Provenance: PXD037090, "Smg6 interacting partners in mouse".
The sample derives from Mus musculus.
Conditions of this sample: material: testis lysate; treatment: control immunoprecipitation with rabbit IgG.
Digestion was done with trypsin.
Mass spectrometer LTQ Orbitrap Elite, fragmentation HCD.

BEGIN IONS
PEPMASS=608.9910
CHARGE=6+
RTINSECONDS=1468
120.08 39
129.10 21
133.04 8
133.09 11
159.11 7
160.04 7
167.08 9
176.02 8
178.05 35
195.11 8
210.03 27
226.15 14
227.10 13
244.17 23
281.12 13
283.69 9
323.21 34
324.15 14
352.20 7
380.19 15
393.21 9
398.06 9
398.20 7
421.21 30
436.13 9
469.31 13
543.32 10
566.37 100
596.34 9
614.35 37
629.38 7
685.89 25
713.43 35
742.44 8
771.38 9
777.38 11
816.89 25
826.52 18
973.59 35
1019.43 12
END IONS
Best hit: VDKTVAPSTC[Carbamidomethyl]SKPTC[Carbamidomethyl]PPPELLGGPSVFIFPPKPK
Est. probability: 0.90
Modified residues: carbamidomethylation on C10 and carbamidomethylation on C15 | Formula: C167H266N40O47S2 | Theoretical neutral mass: 3647.9095 Da | Intensity explained: 71%
Labelled peaks:
  244.17 y2
  469.31 y4
  566.37 y5
  283.69 y5++
  713.43 y6
  826.52 y7
  973.59 y8
  685.89 y13++
  742.44 y14++
  543.32 b5
  614.35 b6
  816.89 b15++
  129.10 y1-H2O
  226.15 y2-H2O
  596.34 b6-H2O
  195.11 internal PP
  227.10 internal PE
  323.21 internal PPK
  324.15 internal PPE
  421.21 internal PPPE
  120.08 immonium F
  133.04 immonium C(cam)